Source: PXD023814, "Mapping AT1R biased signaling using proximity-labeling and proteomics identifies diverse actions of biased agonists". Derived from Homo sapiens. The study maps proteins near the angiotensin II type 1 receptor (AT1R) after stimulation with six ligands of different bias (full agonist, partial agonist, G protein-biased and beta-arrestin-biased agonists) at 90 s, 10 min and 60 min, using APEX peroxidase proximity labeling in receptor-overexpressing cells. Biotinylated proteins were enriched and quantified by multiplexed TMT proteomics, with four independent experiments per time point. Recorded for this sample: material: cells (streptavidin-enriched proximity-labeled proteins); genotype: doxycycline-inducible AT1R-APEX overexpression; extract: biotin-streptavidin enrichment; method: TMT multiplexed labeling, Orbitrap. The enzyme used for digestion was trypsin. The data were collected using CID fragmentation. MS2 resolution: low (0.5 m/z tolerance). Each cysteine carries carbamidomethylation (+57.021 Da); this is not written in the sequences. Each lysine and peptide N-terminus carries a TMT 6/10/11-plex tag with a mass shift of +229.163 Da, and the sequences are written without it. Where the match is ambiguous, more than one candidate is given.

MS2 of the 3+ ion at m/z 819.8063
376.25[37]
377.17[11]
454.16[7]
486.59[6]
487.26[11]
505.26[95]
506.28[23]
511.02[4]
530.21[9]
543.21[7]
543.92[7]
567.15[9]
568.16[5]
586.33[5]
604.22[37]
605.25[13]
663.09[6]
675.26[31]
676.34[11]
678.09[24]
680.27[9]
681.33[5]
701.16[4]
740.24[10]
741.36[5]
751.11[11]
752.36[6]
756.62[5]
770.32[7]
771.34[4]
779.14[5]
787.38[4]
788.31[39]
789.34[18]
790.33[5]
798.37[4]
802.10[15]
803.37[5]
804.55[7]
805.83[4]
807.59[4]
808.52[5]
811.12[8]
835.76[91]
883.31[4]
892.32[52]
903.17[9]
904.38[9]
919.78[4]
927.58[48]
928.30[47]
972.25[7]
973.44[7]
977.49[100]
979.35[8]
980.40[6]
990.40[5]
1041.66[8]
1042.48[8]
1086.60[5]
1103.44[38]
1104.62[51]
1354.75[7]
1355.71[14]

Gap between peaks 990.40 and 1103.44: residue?
Observed 113.04, residue mass 113.08, matched to leucine or isoleucine (L/I).

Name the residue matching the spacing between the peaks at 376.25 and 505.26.
gap=129.01; residue=glutamate (E); residue mass=129.04

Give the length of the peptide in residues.
It contains 18 residues.

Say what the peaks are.
376.25 -> y1 +K; 505.26 -> y2 +E; 604.22 -> y3 +V; 675.26 -> y4 +A; 788.31 -> y5 +L; 1354.75 -> y10; 678.09 -> y10^2+; 530.21 -> b3 +GDQ; 740.24 -> b5 +PL; 990.40 -> b7 +YS; 1103.44 -> b8 +I; 835.76 -> b13^2+; 892.32 -> b14^2+ +L; 927.58 -> b15^2+ +A; 977.49 -> b16^2+ +V; 1041.66 -> b17^2+ +E; 487.26 -> y2-18; 586.33 -> y3-18; 973.44 -> b7-17; 377.17 -> y1 isotope; 506.28 -> y2 isotope; 605.25 -> y3 isotope; 676.34 -> y4 isotope; 741.36 -> b5 isotope; 789.34 -> y5 isotope

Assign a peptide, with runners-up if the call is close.
GDQPLYSIPIENILAVEK
Confidence: 0.99

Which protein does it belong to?
Ras GTPase-activating protein 3 (RASA3, Q14644), residues 617 to 634.